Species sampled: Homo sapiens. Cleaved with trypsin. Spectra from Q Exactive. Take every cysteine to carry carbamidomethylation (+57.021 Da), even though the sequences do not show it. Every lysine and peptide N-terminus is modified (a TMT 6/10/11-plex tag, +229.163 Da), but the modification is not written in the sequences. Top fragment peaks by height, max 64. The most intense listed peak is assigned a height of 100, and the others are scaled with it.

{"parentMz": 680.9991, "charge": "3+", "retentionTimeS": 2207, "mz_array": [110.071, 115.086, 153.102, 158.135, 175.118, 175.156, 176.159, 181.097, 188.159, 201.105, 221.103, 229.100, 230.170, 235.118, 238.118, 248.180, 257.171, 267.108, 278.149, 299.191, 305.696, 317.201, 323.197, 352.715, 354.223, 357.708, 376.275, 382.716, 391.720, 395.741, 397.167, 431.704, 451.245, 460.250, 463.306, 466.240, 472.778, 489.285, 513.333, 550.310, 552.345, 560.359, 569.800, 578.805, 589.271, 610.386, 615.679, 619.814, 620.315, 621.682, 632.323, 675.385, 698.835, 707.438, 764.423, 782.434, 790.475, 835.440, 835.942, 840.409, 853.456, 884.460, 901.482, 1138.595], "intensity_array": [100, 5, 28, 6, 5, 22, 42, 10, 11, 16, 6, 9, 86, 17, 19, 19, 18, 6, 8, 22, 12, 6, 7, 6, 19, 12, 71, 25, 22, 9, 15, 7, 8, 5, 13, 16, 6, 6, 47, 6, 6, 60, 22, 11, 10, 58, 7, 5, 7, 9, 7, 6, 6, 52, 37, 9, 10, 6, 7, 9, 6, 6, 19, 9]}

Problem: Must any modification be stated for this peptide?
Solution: Yes. Reportable: phosphorylation on S1 and phosphorylation on T9.

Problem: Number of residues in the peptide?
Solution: 13 amino acid residues.

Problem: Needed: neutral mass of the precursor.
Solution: It is 2039.975 Da, since (m/z − 1.00728) × 3 gives that value.

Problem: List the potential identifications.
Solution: S(+79.97)PRPDHPGT(+79.97)PPHK
Assignment confidence: confident, 99%
Alternative assignments: none found

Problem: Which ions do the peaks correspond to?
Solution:
imm H: 110.071
intact tag: 230.170
internal-HP: 235.118
y2++: 257.171
y3++: 305.696
y4++: 354.223
y1: 376.275
b5-H3PO4++: 382.716
y5-H3PO4++: 395.741
b1: 397.167
b5++: 431.704
b6-H3PO4++: 451.245
internal-PRPD: 466.240
y7-H3PO4++: 472.778
y2: 513.333
b3-H3PO4: 552.345
y3: 610.386
y4: 707.438
b5-H3PO4: 764.423
y5-H3PO4: 790.475
b6-H3PO4: 901.482

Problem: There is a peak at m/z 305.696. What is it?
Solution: The signal at m/z 305.696 corresponds to y3++, namely the last 3 residues (PHK), charge 2+.